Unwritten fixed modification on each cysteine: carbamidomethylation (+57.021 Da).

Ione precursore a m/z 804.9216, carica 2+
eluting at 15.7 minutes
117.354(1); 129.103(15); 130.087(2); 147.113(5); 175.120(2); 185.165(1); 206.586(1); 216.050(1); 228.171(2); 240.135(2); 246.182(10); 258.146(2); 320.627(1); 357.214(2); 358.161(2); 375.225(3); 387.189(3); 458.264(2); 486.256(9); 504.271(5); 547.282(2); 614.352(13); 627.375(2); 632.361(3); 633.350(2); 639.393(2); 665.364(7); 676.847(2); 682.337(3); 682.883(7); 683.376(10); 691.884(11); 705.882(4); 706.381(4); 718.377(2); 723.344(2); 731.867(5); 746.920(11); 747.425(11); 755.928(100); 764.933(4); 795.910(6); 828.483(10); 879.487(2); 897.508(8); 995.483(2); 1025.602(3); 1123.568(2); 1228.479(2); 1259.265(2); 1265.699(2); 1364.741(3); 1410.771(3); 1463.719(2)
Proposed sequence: KVEEKLYWQGNSK
Estimated confidence: 90%
Other contenders: none close
Modifications: none; Elemental formula: C73H113N19O22; Backbone bonds with an ion: 5 of 12; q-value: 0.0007; From protein: Muscarinic acetylcholine receptor M5 (Chrm5, Q920H4); Location: 518-530; Precursor neutral mass: 1607.829 Da
Peaks accounted for:
129.103 y1-H2O
130.087 y1-NH3
147.113 y1
228.171 b2
357.214 b3
458.264 a4
486.256 b4
614.352 b5
682.337 y11-H2O(2+)
731.867 b12(2+)
795.910 p-H2O(2+)
1463.719 y12-NH3

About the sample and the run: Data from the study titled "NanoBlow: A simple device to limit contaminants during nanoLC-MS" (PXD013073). Sample from Mus musculus. Recorded for this sample: material: brain tryptic digest; dose: 100 ng peptide injected. Cleaved with trypsin. Acquired on Q Exactive with HCD.